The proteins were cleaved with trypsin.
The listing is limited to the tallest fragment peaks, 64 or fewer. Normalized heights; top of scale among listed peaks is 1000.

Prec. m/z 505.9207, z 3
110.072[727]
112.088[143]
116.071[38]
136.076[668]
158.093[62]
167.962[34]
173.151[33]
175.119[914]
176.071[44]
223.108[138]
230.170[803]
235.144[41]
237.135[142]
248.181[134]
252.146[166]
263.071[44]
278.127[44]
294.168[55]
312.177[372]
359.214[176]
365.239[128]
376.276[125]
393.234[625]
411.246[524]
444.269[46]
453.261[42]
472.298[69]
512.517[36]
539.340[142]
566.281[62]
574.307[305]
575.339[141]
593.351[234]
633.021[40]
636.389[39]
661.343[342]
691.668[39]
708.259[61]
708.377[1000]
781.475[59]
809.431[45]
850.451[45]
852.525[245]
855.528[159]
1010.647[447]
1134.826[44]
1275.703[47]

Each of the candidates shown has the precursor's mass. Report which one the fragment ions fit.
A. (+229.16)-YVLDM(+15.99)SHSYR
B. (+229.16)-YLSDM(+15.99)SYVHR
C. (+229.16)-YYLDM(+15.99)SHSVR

(+229.16)-YLSDM(+15.99)SYVHR, candidate B.

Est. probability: 0.99
Annotation:
b4	708.377
y1	175.119
intact tag	230.170
Imm-H	110.072
Imm-Y	136.076
b1	393.234
y3	411.246
y2	312.177
y5	661.343
y4	574.307
b3	593.351
Imm-R-NH3	112.088
int. VH	237.135
b3-H2O	575.339
a1	365.239
y1-NH3	158.093
y2-H2O	294.168
int. DM(+15.99)	263.071